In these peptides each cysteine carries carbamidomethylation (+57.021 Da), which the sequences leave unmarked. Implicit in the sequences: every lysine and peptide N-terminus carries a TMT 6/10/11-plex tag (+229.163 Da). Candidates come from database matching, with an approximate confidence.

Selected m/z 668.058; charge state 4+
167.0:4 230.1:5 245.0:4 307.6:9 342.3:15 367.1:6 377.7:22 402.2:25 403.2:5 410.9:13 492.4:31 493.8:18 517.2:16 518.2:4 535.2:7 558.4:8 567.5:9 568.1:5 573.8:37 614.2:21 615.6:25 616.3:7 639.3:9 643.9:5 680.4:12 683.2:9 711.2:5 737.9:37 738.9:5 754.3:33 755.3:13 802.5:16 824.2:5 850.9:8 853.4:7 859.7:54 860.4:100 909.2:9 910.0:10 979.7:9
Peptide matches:
1) HFKDEDEDEDVAS[Phospho]PDGLGR (99%)
Theoretical neutral mass: 2668.2060 Da
Explained intensity: 67%
Protein match: Zinc finger and BTB domain-containing protein 7A (ZBTB7A, O95365)
Location: 537-555
Species: Homo sapiens
Residues whose order the peaks leave open: F2-D4, D6-E7, A12-S13, G16-R19
What each peak is:
307.6,y6^2+
342.3,y7-H3PO4^2+
367.1,b1
377.7,y8-H3PO4^2+
402.2,y4
403.2,y4 iso1
493.8,b4^2+
517.2,y5
518.2,y5 iso1
558.4,b5^2+
573.8,b10^3+
614.2,y6
680.4,b7^2+
683.2,y7-H3PO4
711.2,y13-H2O^2+
737.9,b8^2+
754.3,y8-H3PO4
755.3,y8-H3PO4 iso1
802.5,b9^2+
860.4,b10^2+
909.2,b11^2+
979.7,b13-H3PO4^2+

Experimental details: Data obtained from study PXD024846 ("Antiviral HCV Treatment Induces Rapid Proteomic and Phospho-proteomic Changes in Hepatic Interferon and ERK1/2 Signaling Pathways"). The material is from Homo sapiens. Sample conditions: material: liver biopsy; clinical group: chronic hepatitis C virus infection; treatment: before and after direct-acting antiviral therapy mixed in TMT plex. Analysis was carried out on Orbitrap Fusion. Low-resolution MS/MS; allow 0.5 m/z on fragment masses.